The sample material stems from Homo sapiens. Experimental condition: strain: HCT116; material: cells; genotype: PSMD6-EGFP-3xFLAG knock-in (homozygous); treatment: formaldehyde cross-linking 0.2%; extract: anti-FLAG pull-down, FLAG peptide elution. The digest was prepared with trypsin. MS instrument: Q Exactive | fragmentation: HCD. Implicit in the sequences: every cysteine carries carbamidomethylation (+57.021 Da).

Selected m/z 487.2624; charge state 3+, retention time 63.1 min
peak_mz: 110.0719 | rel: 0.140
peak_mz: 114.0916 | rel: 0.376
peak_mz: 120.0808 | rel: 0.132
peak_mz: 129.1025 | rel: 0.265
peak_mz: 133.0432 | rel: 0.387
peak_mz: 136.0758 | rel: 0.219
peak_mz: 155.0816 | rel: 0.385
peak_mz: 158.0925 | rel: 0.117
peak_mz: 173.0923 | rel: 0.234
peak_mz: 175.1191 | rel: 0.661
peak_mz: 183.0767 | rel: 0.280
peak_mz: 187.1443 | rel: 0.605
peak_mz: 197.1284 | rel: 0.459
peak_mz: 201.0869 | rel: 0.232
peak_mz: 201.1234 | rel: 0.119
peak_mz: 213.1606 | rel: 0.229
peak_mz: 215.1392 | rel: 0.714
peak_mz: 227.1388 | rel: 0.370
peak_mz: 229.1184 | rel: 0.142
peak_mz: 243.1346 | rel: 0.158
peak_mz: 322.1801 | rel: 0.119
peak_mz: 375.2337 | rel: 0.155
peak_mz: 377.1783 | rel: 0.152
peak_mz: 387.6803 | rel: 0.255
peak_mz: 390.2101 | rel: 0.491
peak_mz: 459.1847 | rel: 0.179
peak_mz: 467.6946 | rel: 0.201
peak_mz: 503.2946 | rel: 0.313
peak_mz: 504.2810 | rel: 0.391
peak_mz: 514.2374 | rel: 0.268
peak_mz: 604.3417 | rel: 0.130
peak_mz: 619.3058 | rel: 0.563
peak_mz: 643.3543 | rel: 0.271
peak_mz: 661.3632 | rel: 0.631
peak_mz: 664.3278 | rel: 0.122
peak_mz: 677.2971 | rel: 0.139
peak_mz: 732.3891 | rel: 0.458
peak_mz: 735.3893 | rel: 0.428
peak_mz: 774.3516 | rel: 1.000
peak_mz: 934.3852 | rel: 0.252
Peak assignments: none
Likeliest peptide: no confident match
Observed mass: 1458.765 Da